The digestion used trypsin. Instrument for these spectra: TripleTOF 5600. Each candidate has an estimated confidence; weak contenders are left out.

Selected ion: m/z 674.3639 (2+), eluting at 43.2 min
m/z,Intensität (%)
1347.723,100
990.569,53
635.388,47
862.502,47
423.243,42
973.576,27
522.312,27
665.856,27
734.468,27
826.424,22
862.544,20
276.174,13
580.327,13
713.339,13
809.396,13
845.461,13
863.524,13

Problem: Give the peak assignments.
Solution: [(1347.723, "prec"), (990.569, "y8"), (635.388, "y5"), (862.502, "y7"), (423.243, "y3"), (522.312, "y4"), (665.856, "prec-17(2+)"), (734.468, "y6"), (826.424, "b7"), (580.327, "y9-17(2+)"), (713.339, "b6"), (809.396, "b7-17")]

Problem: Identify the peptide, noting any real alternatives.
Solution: GNWQQVLVFTR (near certain)

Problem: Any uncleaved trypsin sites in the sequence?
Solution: The peptide contains none.